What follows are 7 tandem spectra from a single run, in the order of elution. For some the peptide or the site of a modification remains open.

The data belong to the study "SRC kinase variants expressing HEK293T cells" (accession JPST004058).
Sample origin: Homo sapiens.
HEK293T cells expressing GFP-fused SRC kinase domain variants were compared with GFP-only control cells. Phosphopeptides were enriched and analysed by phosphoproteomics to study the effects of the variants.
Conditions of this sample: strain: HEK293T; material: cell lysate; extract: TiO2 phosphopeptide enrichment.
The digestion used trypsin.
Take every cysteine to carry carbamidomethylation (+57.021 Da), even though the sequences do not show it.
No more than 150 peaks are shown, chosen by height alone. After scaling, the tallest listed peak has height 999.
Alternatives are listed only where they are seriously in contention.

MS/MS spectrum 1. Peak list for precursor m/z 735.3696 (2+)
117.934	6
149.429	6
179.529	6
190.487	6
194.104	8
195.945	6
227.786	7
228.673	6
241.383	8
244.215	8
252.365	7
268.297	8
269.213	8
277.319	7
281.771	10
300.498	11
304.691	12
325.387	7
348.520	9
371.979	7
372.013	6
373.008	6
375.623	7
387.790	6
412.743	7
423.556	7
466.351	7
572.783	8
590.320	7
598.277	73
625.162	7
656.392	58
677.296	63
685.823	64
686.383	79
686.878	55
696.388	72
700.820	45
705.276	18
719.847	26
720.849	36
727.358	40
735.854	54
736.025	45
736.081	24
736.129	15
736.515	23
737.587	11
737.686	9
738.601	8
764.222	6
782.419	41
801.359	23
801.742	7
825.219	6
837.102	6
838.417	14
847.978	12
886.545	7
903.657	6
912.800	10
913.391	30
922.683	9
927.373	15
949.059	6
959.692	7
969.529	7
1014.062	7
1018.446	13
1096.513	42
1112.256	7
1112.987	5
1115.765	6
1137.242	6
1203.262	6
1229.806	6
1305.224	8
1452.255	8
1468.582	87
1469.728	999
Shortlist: unassigned

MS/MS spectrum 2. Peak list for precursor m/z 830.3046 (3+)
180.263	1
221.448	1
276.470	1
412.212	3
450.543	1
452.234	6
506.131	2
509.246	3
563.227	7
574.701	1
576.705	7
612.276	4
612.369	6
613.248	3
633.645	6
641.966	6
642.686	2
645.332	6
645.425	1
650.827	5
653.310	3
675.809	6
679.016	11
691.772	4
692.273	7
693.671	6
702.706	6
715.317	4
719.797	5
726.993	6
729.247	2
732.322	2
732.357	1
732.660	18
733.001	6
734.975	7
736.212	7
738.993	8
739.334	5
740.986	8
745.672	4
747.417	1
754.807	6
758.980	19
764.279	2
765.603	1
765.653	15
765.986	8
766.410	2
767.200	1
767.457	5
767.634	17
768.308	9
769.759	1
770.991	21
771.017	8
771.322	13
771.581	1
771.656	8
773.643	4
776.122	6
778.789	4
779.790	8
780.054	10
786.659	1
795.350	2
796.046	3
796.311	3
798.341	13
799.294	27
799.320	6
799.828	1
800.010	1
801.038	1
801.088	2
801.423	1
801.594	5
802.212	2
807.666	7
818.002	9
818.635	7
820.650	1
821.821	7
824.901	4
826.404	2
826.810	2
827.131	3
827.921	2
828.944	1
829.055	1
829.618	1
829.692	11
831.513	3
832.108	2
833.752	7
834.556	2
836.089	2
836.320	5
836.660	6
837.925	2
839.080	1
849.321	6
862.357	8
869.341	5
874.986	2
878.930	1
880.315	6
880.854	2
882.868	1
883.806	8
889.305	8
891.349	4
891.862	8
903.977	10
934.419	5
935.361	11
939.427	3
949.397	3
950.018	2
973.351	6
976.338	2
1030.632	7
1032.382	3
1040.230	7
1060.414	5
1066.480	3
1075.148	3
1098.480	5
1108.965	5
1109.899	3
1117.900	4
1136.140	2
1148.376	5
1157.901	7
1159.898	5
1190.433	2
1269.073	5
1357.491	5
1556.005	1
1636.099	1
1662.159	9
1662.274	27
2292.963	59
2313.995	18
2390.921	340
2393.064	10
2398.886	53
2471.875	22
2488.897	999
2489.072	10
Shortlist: no reliable match

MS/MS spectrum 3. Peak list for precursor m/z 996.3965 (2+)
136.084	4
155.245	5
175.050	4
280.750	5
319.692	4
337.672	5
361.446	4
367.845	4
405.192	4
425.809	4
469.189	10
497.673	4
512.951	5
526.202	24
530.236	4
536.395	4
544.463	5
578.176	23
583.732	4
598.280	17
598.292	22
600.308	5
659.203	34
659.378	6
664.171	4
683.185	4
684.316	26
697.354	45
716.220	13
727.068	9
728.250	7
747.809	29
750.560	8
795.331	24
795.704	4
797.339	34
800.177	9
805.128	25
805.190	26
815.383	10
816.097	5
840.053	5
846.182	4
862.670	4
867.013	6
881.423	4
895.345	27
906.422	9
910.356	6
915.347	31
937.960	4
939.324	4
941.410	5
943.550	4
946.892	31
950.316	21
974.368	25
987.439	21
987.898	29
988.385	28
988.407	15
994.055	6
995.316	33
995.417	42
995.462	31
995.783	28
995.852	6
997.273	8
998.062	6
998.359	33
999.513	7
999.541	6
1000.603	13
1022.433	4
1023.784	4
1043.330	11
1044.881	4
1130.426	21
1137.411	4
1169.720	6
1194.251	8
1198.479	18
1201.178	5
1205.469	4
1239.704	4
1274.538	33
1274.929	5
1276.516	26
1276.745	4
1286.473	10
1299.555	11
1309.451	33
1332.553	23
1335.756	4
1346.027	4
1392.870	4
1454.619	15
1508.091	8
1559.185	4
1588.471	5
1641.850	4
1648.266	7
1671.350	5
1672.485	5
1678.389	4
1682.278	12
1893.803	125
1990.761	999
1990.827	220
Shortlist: unassigned

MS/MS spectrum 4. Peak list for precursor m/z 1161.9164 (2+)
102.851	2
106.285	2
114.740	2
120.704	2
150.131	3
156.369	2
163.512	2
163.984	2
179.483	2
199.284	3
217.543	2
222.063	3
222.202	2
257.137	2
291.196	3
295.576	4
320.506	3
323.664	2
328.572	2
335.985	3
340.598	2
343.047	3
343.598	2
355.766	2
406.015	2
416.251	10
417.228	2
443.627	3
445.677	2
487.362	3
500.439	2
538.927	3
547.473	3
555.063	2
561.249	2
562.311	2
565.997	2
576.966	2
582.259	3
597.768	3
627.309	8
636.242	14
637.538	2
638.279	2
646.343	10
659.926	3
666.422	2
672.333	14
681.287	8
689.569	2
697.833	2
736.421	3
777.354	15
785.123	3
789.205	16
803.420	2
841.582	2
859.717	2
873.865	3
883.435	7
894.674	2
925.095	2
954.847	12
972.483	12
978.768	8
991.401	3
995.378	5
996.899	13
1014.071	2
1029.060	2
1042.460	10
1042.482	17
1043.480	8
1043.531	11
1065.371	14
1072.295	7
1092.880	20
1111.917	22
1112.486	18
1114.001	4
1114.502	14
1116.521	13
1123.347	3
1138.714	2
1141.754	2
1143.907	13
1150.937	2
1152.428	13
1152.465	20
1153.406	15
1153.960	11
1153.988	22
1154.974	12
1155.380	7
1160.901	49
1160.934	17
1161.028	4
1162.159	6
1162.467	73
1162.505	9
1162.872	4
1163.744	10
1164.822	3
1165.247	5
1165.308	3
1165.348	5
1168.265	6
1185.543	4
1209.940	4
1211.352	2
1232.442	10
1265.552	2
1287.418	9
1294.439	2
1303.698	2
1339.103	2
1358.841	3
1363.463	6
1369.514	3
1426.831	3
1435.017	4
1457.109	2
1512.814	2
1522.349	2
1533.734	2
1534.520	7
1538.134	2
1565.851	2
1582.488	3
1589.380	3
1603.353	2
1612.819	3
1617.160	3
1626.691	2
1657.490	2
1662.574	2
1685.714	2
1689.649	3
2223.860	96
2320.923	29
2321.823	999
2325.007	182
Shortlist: not identified

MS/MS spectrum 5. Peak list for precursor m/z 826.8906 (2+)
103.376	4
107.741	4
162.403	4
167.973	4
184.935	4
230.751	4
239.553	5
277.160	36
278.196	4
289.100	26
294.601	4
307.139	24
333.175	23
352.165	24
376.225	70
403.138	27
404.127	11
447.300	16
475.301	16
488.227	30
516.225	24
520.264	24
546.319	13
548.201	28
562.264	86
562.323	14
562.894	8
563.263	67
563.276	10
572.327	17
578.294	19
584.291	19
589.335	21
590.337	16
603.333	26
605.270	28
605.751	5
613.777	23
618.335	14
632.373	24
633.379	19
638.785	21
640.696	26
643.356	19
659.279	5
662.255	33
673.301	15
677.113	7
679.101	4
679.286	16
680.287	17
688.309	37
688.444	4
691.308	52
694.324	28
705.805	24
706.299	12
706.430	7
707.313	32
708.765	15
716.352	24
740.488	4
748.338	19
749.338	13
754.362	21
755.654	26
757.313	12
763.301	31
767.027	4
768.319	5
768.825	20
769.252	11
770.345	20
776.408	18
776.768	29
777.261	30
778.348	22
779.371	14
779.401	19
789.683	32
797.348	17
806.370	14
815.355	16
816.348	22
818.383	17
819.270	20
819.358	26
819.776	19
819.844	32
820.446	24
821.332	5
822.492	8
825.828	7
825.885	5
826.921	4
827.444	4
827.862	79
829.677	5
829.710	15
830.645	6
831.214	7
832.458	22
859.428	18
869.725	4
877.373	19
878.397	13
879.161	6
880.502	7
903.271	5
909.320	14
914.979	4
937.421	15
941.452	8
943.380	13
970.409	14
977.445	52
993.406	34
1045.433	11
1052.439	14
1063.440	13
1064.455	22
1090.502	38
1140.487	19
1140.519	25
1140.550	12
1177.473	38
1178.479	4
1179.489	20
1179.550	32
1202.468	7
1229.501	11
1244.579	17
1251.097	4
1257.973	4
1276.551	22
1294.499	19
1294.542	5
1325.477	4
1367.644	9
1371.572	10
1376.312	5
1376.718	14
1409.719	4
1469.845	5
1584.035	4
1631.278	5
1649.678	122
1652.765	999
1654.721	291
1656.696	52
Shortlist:
#1 YLVVNADEGEPGTCK with an M+1 precursor [90%]
What each peak is:
y2: 307.139
y5: 562.264
y6: 691.308
y7: 748.338
y8: 877.373
y10: 1063.440
y11: 1177.473
y12: 1276.551
y12²⁺: 638.785
y13²⁺: 688.309
b2: 277.160
b3: 376.225
b4: 475.301
b5: 589.335
b10: 1090.502
b12: 1244.579
y6-H2O: 673.301
y10-H2O: 1045.433
b6-NH3: 643.356
a4: 447.300
y5 isotope: 563.263
b5 isotope: 590.337
y7 isotope: 749.338
y11 isotope: 1178.479

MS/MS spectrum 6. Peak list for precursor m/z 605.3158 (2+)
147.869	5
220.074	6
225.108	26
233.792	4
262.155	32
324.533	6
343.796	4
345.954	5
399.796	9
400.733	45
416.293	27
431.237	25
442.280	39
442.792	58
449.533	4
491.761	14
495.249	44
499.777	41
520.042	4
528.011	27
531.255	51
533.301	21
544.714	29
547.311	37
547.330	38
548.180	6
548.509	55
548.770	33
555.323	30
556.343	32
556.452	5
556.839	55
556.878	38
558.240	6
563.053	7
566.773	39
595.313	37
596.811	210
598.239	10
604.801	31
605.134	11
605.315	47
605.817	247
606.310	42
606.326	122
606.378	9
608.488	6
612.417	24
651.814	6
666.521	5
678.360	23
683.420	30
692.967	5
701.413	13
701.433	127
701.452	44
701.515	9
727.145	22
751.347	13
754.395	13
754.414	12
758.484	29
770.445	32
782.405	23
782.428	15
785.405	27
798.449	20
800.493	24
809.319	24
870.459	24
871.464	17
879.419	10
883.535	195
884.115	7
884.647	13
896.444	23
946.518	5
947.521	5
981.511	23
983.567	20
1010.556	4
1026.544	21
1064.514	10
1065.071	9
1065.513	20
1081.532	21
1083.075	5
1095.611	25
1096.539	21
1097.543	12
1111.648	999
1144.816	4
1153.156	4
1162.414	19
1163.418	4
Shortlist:
#1 IDIS[Phospho]PSTLRK [90%]
What each peak is:
y3: 416.293
y6: 701.433
y8: 981.511
y9: 1096.539
y9²⁺: 548.770
y6-H2O: 683.420
y7-H3PO4: 770.445
y8-H3PO4: 883.535
y8-H3PO4²⁺: 442.280
y9-H3PO4²⁺: 499.777
b6-H3PO4: 595.313
p-NH3²⁺: 596.811
p²⁺: 605.315
internal-PSTLR: 555.323
y9 isotope: 1097.543

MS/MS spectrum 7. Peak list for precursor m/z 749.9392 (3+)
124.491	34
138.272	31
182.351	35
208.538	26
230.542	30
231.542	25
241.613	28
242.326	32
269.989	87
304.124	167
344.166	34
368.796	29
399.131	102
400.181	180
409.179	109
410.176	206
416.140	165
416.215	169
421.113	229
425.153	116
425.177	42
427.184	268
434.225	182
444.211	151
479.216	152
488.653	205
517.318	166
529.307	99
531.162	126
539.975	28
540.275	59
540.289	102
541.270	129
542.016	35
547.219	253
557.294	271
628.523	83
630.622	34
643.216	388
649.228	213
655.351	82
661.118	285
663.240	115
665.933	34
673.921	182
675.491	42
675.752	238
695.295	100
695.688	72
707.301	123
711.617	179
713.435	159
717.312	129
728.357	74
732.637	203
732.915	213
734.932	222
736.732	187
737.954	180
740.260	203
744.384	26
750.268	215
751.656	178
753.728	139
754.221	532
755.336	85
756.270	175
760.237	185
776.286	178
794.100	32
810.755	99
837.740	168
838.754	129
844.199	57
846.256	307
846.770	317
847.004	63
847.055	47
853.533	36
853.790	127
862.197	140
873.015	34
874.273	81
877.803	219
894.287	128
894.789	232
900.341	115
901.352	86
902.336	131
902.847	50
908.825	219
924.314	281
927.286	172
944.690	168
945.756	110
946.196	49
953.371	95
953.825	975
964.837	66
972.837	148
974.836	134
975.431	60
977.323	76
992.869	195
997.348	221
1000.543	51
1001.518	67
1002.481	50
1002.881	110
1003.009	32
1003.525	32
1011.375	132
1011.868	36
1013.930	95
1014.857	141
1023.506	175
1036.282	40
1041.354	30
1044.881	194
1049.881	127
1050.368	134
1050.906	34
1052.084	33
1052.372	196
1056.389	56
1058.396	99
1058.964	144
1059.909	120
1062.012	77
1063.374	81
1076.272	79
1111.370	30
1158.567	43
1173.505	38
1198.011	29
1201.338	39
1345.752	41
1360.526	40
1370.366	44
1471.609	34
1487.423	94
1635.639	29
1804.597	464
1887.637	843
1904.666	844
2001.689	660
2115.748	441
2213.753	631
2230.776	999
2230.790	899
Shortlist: none found